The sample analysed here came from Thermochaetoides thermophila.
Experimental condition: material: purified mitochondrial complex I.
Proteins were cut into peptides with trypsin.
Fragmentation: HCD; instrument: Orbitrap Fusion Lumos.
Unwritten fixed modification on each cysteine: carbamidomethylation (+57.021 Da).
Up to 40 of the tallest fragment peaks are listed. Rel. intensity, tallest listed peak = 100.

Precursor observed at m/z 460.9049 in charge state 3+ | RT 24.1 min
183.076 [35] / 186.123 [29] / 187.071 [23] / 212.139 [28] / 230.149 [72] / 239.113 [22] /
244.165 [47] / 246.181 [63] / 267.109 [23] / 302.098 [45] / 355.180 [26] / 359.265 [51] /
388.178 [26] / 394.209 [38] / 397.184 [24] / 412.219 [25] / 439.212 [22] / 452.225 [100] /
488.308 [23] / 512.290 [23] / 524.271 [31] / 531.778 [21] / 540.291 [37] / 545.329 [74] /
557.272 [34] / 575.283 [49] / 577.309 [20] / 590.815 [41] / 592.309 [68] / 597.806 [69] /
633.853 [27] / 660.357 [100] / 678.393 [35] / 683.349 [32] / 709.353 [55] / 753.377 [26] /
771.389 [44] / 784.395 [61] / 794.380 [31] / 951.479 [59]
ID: EATKYQDGEIVK
Posterior probability: 99%
Elemental formula: C60H97N15O22
Calculated monoisotopic mass: 1379.6933 Da
Precursor error: -0.3 ppm
Matched intensity: 42%
Neutral mass: 1379.693 Da
Peak labels: b2-H2O at 183.076; y2 at 246.181; DGE internal at 302.098; y3 at 359.265; y10 3+ at 394.209; b4-H2O at 412.219; y4 at 488.308; y9-NH3 2+ at 531.778; y9 2+ at 540.291; y5 at 545.329; b5-H2O at 575.283; y10 2+ at 590.815; y6 at 660.357; y7-NH3 at 771.389; y8 at 951.479